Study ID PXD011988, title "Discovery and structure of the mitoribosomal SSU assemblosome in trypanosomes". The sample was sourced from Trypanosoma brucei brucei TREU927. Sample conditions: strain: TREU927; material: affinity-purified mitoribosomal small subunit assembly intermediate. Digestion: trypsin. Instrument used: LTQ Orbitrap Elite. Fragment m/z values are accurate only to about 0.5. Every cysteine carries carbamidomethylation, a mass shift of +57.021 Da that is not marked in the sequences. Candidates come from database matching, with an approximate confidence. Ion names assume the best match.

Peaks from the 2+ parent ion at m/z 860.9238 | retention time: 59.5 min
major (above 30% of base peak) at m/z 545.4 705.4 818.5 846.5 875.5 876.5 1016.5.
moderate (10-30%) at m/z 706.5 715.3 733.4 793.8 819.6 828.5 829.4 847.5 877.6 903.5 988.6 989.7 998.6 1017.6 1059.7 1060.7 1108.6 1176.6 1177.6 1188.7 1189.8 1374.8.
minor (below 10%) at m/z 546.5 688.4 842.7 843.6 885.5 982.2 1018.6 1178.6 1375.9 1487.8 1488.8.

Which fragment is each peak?
545.4 -> y5, 546.5 -> y5+i, 688.4 -> y6-NH3, 705.4 -> y6, 706.5 -> y6+i, 715.3 -> b7-H2O, 733.4 -> b7, 818.5 -> y7, 819.6 -> y7+i, 828.5 -> b8-H2O, 829.4 -> b8-H2O+i, 846.5 -> b8, 847.5 -> b8+i, 875.5 -> y8, 876.5 -> y8+i, 885.5 -> b9-H2O, 903.5 -> b9, 988.6 -> y9, 989.7 -> y9+i, 998.6 -> b10-H2O, 1016.5 -> b10, 1017.6 -> b10+i, 1059.7 -> y10, 1060.7 -> y10+i, 1176.6 -> b11, 1177.6 -> b11+i, 1188.7 -> y11, 1189.8 -> y11+i, 1374.8 -> y12, 1375.9 -> y12+i, 1487.8 -> b14, 1488.8 -> b14+i

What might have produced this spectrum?
1. GSMAWEALGLCPTLSK - very high

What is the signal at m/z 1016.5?
That peak, m/z 1016.5, is b10: the first 10 residues (GSMAWEALGL), charge 1+.

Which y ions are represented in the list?
y5, y6, y7, y8, y9, y10, y11 and y12.

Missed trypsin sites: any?
Zero.